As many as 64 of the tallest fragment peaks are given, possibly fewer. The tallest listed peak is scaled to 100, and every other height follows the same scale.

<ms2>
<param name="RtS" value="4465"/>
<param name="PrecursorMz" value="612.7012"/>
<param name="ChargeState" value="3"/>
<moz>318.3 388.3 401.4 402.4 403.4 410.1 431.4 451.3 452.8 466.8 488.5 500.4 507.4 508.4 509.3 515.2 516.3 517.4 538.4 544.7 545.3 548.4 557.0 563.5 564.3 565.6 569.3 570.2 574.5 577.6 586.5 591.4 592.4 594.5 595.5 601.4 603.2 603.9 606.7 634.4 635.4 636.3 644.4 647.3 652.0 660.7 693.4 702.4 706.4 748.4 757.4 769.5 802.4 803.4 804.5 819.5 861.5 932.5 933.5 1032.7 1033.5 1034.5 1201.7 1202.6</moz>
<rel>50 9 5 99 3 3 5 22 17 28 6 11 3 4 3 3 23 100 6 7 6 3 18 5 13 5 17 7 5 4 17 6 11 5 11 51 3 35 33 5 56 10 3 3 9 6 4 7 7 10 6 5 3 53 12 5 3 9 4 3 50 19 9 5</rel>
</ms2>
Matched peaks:
ion	m/z
y3^2	318.3
y5^2	402.4
y1	451.3
y6^2	452.8
b6^2	466.8
y7-H2O^2	500.4
b7-H2O^2	508.4
b7^2	517.4
y2	538.4
b8-H2O^2	557.0
b9-H2O^2	592.4
b9^2	601.4
precursor-H2O^3	606.7
y3	635.4
y3+i	636.3
b11^2	693.4
y4	706.4
y5	803.4
y5+i	804.5
b5	819.5
b6	932.5
b6+i	933.5
b7	1033.5
b7+i	1034.5
b9	1201.7
b9+i	1202.6
Suggested sequence: (tmtpro)-AAVSWLTPAPSK(tmtpro)
Conf.: secure, 99%
Elemental formula: C73[13C]14H140N16[15N]4O22
Mass error: +0.8 ppm
Intensity explained: 72%
Bond coverage: 7 of 11
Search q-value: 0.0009
Species: Homo sapiens
Precursor neutral mass: 1835.082 Da

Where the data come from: Origin (species): Homo sapiens. Recorded for this sample: strain: neuroblastoma cell line expressing inducible ALK-BirA*; material: cells; extract: streptavidin pull-down of biotinylated proteins. The protease here was trypsin. Fragmentation: CID; instrument: Orbitrap Fusion Lumos. MS2 resolution: low (0.5 m/z tolerance).